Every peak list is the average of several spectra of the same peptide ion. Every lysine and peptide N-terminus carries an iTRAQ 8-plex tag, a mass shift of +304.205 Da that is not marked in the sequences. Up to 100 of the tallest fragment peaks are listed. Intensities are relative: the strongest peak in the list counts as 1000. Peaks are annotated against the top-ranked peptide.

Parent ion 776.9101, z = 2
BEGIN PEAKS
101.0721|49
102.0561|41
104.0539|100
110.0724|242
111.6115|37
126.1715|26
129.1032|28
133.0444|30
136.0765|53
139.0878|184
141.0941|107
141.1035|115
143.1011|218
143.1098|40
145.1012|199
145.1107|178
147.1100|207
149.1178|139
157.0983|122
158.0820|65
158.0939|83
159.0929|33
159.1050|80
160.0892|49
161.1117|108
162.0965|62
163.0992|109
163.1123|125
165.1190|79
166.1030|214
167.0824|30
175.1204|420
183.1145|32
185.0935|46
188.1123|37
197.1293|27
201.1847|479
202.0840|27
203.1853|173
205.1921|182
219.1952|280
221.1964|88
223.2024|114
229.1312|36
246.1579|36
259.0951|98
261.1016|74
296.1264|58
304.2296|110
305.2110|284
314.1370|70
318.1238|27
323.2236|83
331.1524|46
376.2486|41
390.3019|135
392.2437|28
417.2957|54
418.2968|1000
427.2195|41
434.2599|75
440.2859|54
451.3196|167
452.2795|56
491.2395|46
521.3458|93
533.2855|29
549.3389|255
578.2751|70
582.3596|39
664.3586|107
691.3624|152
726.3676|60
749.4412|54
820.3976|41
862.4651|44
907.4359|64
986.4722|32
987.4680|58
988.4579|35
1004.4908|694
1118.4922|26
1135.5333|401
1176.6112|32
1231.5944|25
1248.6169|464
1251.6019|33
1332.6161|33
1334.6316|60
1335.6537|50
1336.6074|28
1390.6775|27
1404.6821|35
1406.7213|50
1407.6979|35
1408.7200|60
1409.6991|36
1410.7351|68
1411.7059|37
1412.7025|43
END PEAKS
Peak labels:
175.1204  y1 +R
246.1579  y2 +A
491.2395  y5 +GGM
578.2751  y6 +S
691.3624  y7 +L
820.3976  y8 +E
907.4359  y9 +S
1004.4908  y10 +P
1135.5333  y11 +M
418.2968  b1 +L
549.3389  b2 +M
862.4651  b5 +PSE
1176.6112  b9
158.0939  y1-NH3
229.1312  y2-NH3
986.4722  y10-H2O
987.4680  y10-NH3
1118.4922  y11-NH3
390.3019  a1
521.3458  a2
202.0840  int SGG
296.1264  int PSE-H2O
314.1370  int PSE
427.2195  int PSEL
102.0561  imm. E
104.0539  imm. M
305.2110  tag ion
988.4579  y10-NH3+i
Peptide matches: {"LMPSELSGGMAR": 0.99}
Elemental formula: C58[13C]7H113N18[15N]O20S2
Monoisotopic mass: 1551.8056 Da
Explained intensity: 40%

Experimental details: The biological material was derived from Escherichia coli. The technique used to fragment the peptides was HCD.